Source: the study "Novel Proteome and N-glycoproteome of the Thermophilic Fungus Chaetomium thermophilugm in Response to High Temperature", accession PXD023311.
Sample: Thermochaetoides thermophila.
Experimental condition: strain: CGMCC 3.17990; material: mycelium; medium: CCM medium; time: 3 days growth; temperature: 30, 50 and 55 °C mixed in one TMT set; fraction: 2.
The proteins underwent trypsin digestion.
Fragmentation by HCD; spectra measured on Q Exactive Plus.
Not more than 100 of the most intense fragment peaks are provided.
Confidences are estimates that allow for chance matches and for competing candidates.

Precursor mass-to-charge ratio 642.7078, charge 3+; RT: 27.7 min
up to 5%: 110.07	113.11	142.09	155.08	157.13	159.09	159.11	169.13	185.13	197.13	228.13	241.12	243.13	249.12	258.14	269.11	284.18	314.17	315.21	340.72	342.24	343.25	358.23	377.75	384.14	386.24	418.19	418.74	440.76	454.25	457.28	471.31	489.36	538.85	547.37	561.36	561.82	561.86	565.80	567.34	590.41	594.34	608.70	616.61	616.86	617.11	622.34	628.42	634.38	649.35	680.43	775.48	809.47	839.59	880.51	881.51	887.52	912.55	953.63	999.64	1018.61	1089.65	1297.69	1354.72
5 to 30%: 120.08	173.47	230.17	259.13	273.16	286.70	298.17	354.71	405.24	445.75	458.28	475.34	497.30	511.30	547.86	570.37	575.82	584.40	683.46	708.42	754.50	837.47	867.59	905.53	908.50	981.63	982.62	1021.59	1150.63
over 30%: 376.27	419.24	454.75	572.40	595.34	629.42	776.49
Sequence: (+229.16)-LDHIEALEFGPVK(+229.16) [near certain, 99%]
Elemental formula: C84[13C]8H146N18[15N]2O24
Calculated mass: 1925.1028 Da
Precursor mass error: -0.6 ppm
Explained intensity: 69%
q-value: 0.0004
Species: Chaetomium thermophilum
Precursor neutral mass: 1925.102 Da
Order taken from the database: none
Marked peaks: 376.27 = y1, 475.34 = y2, 572.40 = y3, 286.70 = y3++, 629.42 = y4, 315.21 = y4++, 776.49 = y5, 905.53 = y6, 1018.61 = y7, 1089.65 = y8, 343.25 = b1, 458.28 = b2, 595.34 = b3, 298.17 = b3++, 708.42 = b4, 354.71 = b4++, 837.47 = b5, 419.24 = b5++, 908.50 = b6, 454.75 = b6++, 1021.59 = b7, 511.30 = b7++, 1150.63 = b8, 575.82 = b8++, 1297.69 = b9, 649.35 = b9++, 1354.72 = b10, 887.52 = y6-H2O, 445.75 = b6-H2O++, 567.34 = a3, 680.43 = a4, 809.47 = a5, 880.51 = a6, 155.08 = GP internal, 157.13 = AL-CO internal, 169.13 = PV-CO internal, 185.13 = AL internal, 197.13 = PV internal, 243.13 = IE internal, 314.17 = IEA internal, 110.07 = imm. H, 120.08 = imm. F, 230.17 = whole tag, 881.51 = a6 isotope